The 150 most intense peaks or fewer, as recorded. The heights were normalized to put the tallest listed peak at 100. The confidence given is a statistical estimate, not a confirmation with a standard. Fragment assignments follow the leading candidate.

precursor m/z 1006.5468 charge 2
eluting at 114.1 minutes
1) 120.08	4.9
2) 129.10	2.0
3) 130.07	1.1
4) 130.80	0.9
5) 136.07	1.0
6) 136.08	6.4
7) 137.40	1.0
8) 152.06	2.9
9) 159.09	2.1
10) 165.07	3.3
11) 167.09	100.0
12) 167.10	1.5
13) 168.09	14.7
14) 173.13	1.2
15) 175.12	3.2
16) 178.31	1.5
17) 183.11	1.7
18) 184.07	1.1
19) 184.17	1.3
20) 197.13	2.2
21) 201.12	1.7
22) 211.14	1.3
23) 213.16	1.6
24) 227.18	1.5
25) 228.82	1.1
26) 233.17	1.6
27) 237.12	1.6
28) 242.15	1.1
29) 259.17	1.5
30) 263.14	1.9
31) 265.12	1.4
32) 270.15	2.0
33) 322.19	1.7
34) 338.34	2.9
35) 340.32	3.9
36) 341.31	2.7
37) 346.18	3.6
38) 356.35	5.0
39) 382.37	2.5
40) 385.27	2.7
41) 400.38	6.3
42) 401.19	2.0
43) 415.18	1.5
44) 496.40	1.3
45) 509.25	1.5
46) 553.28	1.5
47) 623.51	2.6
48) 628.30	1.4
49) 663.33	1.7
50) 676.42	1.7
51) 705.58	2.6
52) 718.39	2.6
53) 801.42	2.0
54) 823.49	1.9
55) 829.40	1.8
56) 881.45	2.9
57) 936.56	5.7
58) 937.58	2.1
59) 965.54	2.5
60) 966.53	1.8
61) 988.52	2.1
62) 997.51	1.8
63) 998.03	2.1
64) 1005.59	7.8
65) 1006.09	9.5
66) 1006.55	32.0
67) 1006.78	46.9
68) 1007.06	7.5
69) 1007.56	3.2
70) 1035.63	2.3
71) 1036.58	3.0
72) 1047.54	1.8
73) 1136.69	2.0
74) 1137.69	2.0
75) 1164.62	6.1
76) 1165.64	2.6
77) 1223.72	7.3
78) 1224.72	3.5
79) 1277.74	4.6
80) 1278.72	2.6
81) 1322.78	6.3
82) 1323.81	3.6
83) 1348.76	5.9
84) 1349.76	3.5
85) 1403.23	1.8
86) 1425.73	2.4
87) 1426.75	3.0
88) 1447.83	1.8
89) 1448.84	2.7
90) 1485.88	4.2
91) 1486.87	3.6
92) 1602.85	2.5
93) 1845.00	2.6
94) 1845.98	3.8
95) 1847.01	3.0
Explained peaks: 175.12 y1 +R, 676.42 y6, 823.49 y7 +F, 936.56 y8 +L, 1035.63 y9 +V, 1136.69 y10 +T, 1223.72 y11 +S, 1322.78 y12 +V, 1485.88 y13 +Y, 263.14 b2 +VY, 346.18 b3-H2O, 509.25 b4-H2O, 998.03 precursor-NH3(2+), 1006.55 precursor(2+), 120.08 imm(F), 136.08 imm(Y), 1007.06 precursor(2+) 13C, 1007.56 precursor(2+) 13C2, 1137.69 y10 13C, 1224.72 y11 13C, 1486.87 y13 13C
Candidate: VYTYYVSTVLFAIFGIR (near certain, 99%)
Modifications: none | Formula: C100H146N20O24 | Theoretical neutral mass: 2011.0819 Da | Precursor error: -1.4 ppm | Explained intensity: 24% | Backbone bonds with an ion: 10 of 16 | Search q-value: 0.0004 | From protein: Putative divalent cation/proton antiporter TMEM165 (TMEM165, Q9HC07) | Residues: 157-173 | Species: Homo sapiens | Measured neutral mass: 2011.079 Da

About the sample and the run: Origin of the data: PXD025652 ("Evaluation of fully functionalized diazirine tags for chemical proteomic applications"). This sample is of Homo sapiens origin. Digest: trypsin. Instrument: Orbitrap Fusion Lumos, HCD.